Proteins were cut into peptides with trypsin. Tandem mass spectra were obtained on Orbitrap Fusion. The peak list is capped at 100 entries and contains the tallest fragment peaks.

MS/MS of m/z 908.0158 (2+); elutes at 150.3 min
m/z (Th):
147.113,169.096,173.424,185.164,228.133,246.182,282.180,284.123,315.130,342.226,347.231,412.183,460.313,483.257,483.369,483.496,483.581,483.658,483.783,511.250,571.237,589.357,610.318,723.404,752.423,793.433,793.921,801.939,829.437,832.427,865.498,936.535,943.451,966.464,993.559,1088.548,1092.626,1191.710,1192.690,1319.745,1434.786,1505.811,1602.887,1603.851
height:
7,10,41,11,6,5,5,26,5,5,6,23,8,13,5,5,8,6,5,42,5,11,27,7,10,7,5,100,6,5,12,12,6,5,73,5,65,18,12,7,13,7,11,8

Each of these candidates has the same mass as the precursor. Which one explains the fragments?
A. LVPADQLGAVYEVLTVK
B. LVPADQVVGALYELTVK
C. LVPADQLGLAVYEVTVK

Answer: B
Matched fragment ions of the b and y series: 10 for A, 17 for B and 9 for C.

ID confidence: 99%
Annotated peaks:
- 147.11: y1
- 169.10: int(PA)
- 185.16: a2
- 228.13: int(QV)
- 246.18: y2
- 284.12: int(PAD)
- 315.13: int(ADQ)
- 347.23: y3
- 412.18: int(PADQ)
- 460.31: y4
- 511.25: int(PADQV)
- 589.36: y5
- 610.32: int(PADQVV)
- 723.40: b7
- 752.42: y6
- 793.43: y15-NH3++
- 801.94: y15++
- 865.50: y7
- 936.54: y8
- 993.56: y9
- 1092.63: y10
- 1191.71: y11
- 1319.75: y12
- 1434.79: y13
- 1505.81: y14
- 1602.89: y15